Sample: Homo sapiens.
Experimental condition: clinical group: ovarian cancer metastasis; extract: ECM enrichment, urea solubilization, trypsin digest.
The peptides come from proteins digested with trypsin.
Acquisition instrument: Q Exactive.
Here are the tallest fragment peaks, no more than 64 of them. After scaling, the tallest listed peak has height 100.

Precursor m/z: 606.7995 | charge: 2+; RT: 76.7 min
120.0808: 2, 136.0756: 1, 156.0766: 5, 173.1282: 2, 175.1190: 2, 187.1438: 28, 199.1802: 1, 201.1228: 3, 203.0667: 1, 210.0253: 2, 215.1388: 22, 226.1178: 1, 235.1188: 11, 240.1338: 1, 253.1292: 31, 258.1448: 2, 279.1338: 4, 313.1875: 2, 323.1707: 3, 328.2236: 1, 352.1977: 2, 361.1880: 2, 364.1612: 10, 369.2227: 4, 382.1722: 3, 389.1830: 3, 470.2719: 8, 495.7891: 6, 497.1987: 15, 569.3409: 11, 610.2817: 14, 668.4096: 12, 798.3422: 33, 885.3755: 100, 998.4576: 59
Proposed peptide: TLISGMIDEPH (0.99)
Modifications: none
Precursor mass error: -1.0 ppm
Share of listed intensity explained: 84%
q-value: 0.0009
From protein: Prolow-density lipoprotein receptor-related protein 1 (LRP1, Q07954)
Location: 3994-4004
Peptide ends: one end was not made by the enzyme
Stretches of unproven order: T1-L2, G5-M6
Ion assignments:
120.0808: 2 unassigned, 136.0756: 1 unassigned, 156.0766: 5 y1, 173.1282: 2 int IS-CO, 175.1190: 2 unassigned, 187.1438: 28 a2, 199.1802: 1 unassigned, 201.1228: 3 int IS, 203.0667: 1 unassigned, 210.0253: 2 unassigned, 215.1388: 22 b2, 226.1178: 1 unassigned, 235.1188: 11 y2-H2O, 240.1338: 1 int ISG-H2O, 253.1292: 31 y2, 258.1448: 2 int ISG, 279.1338: 4 unassigned, 313.1875: 2 unassigned, 323.1707: 3 unassigned, 328.2236: 1 b3, 352.1977: 2 unassigned, 361.1880: 2 unassigned, 364.1612: 10 y3-H2O, 369.2227: 4 unassigned, 382.1722: 3 y3, 389.1830: 3 int ISGM, 470.2719: 8 unassigned, 495.7891: 6 unassigned, 497.1987: 15 y4, 569.3409: 11 unassigned, 610.2817: 14 y5, 668.4096: 12 unassigned, 798.3422: 33 y7, 885.3755: 100 y8, 998.4576: 59 y9